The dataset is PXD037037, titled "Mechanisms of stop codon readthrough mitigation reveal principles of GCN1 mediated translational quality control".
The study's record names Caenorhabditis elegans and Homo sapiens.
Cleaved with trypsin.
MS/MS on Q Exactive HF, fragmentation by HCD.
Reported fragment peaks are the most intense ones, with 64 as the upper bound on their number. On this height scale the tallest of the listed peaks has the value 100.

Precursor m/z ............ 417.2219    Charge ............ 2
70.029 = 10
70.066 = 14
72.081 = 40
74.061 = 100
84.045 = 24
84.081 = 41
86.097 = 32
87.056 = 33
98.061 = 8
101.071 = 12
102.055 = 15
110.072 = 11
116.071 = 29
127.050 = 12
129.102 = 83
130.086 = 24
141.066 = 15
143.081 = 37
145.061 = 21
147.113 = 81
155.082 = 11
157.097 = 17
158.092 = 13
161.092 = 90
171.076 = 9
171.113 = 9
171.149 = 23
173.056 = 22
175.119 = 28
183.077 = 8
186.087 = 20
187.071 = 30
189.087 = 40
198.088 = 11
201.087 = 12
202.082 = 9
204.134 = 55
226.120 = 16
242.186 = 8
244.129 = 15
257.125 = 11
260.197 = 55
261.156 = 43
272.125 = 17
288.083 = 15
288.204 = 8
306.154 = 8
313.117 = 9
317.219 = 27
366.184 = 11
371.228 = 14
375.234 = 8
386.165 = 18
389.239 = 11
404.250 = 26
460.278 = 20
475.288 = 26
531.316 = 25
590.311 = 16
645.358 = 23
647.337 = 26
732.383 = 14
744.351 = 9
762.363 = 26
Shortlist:
- TSNAAELK: 0.99
Modified residues: none
Calculated monoisotopic mass: 832.4290 Da
Error: +0.2 ppm
Bonds covered: 7 of 7
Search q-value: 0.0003
Source protein: Histidine phosphatase family protein (acp-6, Q9GUF2)
Taxon: Caenorhabditis elegans
Precursor neutral mass: 832.429 Da
Order not fixed by the main ion series: none
Marked peaks: a1 at 74.061; a2 at 161.092; y1-18 at 129.102; y1 at 147.113; y2 at 260.197; imm(K-17) at 84.081; b2 at 189.087; imm(N) at 87.056; imm(L/I) at 86.097; y5 at 531.316; y1-17 at 130.086; imm(E-18) at 84.045; y6 at 645.358; y4 at 460.278; NAAE internal at 386.165; AAE internal at 272.125; imm(E) at 102.055; y3-18 at 371.228; y7 at 732.383; y3 at 389.239; NAA internal at 257.125; b2-18 at 171.076; y2-18 at 242.186